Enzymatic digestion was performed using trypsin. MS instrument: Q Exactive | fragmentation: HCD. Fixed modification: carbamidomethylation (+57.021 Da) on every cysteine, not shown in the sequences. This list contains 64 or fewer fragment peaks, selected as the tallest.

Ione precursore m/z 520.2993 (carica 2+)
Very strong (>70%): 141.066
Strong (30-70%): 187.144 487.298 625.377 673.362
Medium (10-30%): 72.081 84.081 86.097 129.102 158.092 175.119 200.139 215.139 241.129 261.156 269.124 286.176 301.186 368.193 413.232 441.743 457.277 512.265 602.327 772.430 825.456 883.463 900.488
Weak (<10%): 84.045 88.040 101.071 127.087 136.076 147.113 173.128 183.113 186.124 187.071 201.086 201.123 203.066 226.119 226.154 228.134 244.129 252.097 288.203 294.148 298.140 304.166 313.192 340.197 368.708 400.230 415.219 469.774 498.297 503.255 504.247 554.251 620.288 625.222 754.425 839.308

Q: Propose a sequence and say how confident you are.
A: TLAEPKPQR
Posterior probability: 99%

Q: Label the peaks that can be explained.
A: 84.045 (E-H2O immonium), 84.081 (K-NH3 immonium), 86.097 (L/I immonium), 101.071 (Q immonium), 158.092 (y1-NH3), 175.119 (y1), 187.144 (a2), 215.139 (b2), 286.176 (b3), 298.140 (int AEP), 313.192 (y5++), 368.708 (y6-H2O++), 400.230 (y3), 413.232 (y7++), 415.219 (b4), 469.774 (y8++), 625.377 (y5), 754.425 (y6), 825.456 (y7)

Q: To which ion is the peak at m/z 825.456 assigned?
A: The peak at m/z 825.456 is y7: the last 7 residues (AEPKPQR), charge 1+.